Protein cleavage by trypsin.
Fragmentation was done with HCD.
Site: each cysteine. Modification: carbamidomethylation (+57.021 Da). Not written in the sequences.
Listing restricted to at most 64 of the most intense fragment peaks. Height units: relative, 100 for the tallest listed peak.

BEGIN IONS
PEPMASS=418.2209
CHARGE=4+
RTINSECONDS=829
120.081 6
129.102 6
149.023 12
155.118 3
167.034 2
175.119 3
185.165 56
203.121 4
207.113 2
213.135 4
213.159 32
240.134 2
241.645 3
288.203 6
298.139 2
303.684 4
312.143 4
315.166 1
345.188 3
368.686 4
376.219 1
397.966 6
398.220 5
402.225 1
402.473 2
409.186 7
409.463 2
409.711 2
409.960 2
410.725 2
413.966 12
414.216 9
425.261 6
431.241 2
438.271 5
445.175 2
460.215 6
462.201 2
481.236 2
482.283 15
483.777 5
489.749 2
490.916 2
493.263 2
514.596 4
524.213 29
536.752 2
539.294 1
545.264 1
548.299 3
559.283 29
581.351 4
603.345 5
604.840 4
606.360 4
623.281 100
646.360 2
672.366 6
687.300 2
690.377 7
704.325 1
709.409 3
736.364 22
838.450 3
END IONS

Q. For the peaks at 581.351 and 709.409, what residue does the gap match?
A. Taking the difference yields 128.058, in agreement with glutamine (Q), residue mass 128.059.

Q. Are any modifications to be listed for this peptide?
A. Yes: oxidation on M4.

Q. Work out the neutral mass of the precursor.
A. The neutral mass is 1668.854 Da, from (m/z − 1.00728) × 4.

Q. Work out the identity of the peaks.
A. {"y1": 175.12, "y2": 288.20, "y3": 425.26, "y3(2+)": 213.14, "y4": 482.28, "y4(2+)": 241.65, "y5": 581.35, "y6": 709.41, "y7": 838.45, "y8(2+)": 483.78, "y9(2+)": 548.30, "y10(2+)": 604.84, "y12(3+)": 490.92, "y13(3+)": 514.60, "b3": 315.17, "b4": 462.20, "b6": 704.33, "b8(2+)": 481.24, "b9(2+)": 545.26, "y7-18(2+)": 410.73, "y9-18(2+)": 539.29, "b3-17": 298.14, "b4-17": 445.18, "b6-17": 687.30, "b9-17(2+)": 536.75, "prec-64(4+)": 402.23, "prec-17(4+)": 413.97, "prec-64(4+) isotope": 402.47, "prec-17(4+) isotope": 414.22}

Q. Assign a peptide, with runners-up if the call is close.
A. KADM(+15.99)LEKEQVGHIR, probability 99%

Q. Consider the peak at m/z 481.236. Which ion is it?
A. Peak m/z 481.236 -> b8(2+): the first 8 residues (KADMLEKE), charge 2+.

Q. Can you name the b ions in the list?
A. b3, b4, b6, b8 and b9.

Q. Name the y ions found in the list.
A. y1, y2, y3, y4, y5, y6, y7, y8, y9, y10, y12 and y13.